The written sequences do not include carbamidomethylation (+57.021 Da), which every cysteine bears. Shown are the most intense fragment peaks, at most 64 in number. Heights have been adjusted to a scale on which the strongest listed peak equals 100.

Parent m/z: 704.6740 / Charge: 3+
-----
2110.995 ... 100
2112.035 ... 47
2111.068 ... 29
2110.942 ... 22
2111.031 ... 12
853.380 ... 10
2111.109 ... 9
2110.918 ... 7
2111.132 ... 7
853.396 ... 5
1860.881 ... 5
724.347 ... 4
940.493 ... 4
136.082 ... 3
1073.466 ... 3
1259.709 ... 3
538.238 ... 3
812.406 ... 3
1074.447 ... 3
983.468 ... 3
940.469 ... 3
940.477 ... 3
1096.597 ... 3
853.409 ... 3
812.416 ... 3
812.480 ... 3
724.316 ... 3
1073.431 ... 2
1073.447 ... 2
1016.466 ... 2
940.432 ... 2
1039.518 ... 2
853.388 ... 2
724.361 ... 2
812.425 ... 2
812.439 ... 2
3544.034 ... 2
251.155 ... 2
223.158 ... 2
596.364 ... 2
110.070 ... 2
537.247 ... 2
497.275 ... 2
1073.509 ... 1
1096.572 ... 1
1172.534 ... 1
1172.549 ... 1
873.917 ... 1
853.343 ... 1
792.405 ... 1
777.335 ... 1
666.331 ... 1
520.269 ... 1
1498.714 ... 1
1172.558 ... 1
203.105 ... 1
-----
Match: HIDTAWEYGVQESVGHGVK (0.90)
Modifications: none
Theoretical neutral mass: 2111.0072 Da
Precursor error: -3.3 ppm
Matched intensity: 11%
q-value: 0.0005
Measured neutral mass: 2111.000 Da
Annotated peaks:
853.380	b7
724.347	b6
1073.466	b9
983.468	b18^2
940.477	y9
1016.466	b8
812.425	y8
251.155	b2
223.158	a2
110.070	immonium H
537.247	b9^2
497.275	y5
1096.572	y11
1172.534	b10
873.917	y16^2

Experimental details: The origin of the sample is Gossypium hirsutum. Sample details: material: cottonseed meal protein isolate; treatment: gossypol removal (phosphoric acid in ethanol). For digestion, trypsin was used. Instrument = TripleTOF 6600.